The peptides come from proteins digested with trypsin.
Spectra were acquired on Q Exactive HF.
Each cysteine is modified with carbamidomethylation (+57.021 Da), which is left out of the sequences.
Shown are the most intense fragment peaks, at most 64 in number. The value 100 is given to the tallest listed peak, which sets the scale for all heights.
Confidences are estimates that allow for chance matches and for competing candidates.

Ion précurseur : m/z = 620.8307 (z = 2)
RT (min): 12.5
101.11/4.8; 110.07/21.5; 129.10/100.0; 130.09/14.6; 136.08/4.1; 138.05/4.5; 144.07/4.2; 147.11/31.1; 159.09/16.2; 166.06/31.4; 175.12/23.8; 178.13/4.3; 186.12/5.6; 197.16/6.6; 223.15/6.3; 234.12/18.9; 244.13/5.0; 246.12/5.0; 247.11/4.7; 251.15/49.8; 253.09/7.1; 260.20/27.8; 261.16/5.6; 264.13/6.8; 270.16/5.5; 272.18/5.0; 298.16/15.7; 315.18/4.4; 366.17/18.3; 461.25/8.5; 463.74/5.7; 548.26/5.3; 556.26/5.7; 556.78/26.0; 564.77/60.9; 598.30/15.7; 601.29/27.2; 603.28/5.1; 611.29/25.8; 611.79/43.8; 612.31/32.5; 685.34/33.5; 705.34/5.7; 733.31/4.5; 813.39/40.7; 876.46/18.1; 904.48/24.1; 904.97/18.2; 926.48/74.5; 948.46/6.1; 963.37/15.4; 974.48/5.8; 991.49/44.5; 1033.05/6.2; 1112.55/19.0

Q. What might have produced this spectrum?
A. KWLQSHSQAR - 99%

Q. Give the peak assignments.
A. {"a1": 101.11, "H immonium": 110.07, "W immonium": 159.09, "y1": 175.12, "b2-NH3": 298.16, "b2": 315.18, "y4": 461.25, "y8++": 463.74, "y9++": 556.78, "y5": 598.30, "y6": 685.34, "y7": 813.39, "y8": 926.48, "y9": 1112.55}
Probably mixed in: IHDFKPNENK [z=2] - y1 147.11, b2 251.15, y2 261.16, b3 366.17, y5 601.29, y7 876.46, y8 991.49